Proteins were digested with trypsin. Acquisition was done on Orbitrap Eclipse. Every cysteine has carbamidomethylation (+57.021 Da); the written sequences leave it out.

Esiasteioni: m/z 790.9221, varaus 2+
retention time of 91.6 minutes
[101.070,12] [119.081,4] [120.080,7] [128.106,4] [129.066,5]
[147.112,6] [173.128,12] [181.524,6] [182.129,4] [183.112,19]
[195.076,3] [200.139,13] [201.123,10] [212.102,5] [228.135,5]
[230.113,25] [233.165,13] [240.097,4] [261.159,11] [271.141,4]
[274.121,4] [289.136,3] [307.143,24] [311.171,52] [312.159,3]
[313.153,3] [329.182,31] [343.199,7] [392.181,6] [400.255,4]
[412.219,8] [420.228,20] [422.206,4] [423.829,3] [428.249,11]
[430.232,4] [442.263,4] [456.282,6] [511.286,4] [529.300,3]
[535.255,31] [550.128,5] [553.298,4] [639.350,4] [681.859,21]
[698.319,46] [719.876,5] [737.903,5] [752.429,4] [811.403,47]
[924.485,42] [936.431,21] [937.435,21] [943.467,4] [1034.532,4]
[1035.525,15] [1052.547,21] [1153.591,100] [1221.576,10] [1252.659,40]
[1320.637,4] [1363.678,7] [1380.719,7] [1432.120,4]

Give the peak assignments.
101.070: imm Q, 147.112: y1, 173.128: a2, 183.112: b2-H2O, 200.139: internal QV-CO, 201.123: b2, 212.102: internal TQ-H2O, 228.135: internal QV, 230.113: internal TQ, 274.121: internal LC, 307.143: y2, 311.171: b3-H2O, 312.159: b3-NH3, 329.182: b3, 343.199: internal TQL, 392.181: internal LYD, 400.255: a4, 420.228: y3, 428.249: b4, 430.232: internal TQVT, 442.263: internal VTQL, 456.282: internal TQLL, 511.286: b5-H2O, 529.300: b5, 535.255: y4, 639.350: b6-H2O, 681.859: y11-H2O^2+, 698.319: y5, 752.429: b7-H2O, 811.403: y6, 924.485: y7, 1034.532: y8-H2O, 1035.525: y8-NH3, 1052.547: y8, 1153.591: y9, 1252.659: y10, 1380.719: y11

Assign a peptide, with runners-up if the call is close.
VTQVTQLLYDLCK
Confidence in the match: very high

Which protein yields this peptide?
Uncharacterized protein (KIW84_010165, A0A9D4YJA7, Pisum sativum), residues 101 to 113.

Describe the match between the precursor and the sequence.
The deviation from the calculated m/z of 790.9213 is +1.1 ppm.

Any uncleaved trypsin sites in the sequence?
Zero missed sites.